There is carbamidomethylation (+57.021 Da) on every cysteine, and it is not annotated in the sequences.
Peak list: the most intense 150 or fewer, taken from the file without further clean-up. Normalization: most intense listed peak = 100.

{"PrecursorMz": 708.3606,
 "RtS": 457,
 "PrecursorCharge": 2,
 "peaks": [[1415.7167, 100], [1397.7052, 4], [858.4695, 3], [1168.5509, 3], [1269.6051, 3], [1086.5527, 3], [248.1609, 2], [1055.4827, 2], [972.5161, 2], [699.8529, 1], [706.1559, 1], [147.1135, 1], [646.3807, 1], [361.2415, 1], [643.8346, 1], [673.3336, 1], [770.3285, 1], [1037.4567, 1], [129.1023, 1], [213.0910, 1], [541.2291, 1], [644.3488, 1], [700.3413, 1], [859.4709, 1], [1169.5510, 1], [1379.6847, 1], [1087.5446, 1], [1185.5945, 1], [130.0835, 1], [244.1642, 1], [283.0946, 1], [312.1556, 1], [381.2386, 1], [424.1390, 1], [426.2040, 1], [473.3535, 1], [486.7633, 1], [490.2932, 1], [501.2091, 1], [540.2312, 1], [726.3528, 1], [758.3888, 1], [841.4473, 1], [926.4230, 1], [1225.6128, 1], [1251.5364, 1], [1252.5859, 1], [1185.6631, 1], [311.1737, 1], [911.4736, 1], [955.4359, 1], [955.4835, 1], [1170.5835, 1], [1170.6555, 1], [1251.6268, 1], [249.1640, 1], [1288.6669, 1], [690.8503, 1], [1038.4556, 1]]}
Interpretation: ETVNNPDRELTK
Est. probability: 0.99
Formula: C58H98N18O23; Calculated mass: 1414.7052 Da; Mass error: +1.0 ppm; Bonds covered: 9 of 11; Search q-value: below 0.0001; Observed mass: 1414.707 Da
Peak labels: 129.10: y1-H2O | 147.11: y1 | 213.09: b2-H2O | 248.16: y2 | 249.16: y2 iso1 | 312.16: b3-H2O | 361.24: y3 | 426.20: b4-H2O | 486.76: y8(2+) | 490.29: y4 | 541.23: b5-NH3 | 643.83: y11(2+) | 646.38: y5 | 699.85: precursor-NH3(2+) | 770.33: b7 | 841.45: y7-NH3 | 858.47: y7 | 859.47: y7 iso1 | 926.42: b8 | 955.48: y8-NH3 | 972.52: y8 | 1037.46: b9-H2O | 1038.46: b9-H2O iso1 | 1055.48: b9 | 1086.55: y9 | 1168.55: b10 | 1169.55: b10 iso1 | 1252.59: b11-NH3 | 1269.61: b11 | 1415.72: precursor

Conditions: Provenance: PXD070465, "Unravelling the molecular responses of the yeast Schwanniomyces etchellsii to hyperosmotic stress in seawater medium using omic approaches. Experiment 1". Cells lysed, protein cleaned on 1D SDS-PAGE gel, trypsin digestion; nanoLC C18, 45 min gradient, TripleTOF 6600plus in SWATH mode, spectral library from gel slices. Experimental condition: organism: Schwanniomyces etchellsii; strain: CECT 11406; material: yeast cells. Enzymatic digestion was performed using trypsin. Source instrument: TripleTOF 6600+.